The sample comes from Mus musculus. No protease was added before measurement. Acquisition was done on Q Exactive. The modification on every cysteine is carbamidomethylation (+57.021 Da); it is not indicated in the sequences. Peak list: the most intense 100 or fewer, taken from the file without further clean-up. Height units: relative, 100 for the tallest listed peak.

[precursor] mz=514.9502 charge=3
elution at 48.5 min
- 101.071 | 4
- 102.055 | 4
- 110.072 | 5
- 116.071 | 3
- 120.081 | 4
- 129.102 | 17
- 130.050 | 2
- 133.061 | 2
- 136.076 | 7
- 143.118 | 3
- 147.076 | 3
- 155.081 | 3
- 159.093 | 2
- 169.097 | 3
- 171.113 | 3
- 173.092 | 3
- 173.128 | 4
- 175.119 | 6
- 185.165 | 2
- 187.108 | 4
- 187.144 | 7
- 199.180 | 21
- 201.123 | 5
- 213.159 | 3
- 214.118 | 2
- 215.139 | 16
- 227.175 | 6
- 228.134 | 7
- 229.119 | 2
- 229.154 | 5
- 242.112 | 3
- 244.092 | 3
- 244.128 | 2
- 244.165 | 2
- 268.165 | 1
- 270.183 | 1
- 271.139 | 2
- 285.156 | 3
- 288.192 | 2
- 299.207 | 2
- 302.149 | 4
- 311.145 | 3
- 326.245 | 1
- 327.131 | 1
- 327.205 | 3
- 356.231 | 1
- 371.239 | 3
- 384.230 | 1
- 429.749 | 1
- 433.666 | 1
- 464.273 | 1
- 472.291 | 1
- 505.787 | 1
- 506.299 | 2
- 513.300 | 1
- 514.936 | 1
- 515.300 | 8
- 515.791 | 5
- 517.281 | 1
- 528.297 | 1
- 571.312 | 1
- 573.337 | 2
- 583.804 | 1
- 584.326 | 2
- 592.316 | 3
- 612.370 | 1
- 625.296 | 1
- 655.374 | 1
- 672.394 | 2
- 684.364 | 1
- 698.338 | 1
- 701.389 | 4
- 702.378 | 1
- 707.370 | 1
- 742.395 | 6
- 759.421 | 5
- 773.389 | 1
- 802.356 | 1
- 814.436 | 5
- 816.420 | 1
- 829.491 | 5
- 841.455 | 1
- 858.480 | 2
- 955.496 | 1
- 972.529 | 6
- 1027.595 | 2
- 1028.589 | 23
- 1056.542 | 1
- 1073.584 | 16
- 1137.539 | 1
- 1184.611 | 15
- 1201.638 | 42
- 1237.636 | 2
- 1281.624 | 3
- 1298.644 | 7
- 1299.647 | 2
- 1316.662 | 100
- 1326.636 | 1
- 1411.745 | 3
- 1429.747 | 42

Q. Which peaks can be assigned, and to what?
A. 101.071 = imm(Q), 169.097 = int(VS-H2O), 175.119 = y1+, 187.108 = int(VS), 199.180 = a2+, 201.123 = int(LD-CO), 214.118 = int(NV), 227.175 = b2+, 229.119 = int(LD), 244.092 = int(DQ), 271.139 = int(AAQ), 429.749 = y8++, 571.312 = b5+, 584.326 = y5-NH3+, 592.316 = y11-H2O++, 672.394 = y6+, 742.395 = y7-NH3+, 759.421 = y7+, 841.455 = y8-NH3+, 972.529 = y9+, 1073.584 = y10+, 1184.611 = y11-NH3+, 1201.638 = y11+, 1298.644 = y12-H2O+, 1299.647 = y12-H2O+ isotope, 1316.662 = y12+, 1411.745 = y13-H2O+, 1429.747 = y13+

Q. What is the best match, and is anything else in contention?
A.
1) ILDQTNVSAAAQRR | 0.99

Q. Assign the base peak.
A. Assignment for m/z 1316.662: y12+, i.e. the last 12 residues (DQTNVSAAAQRR), charge 1+.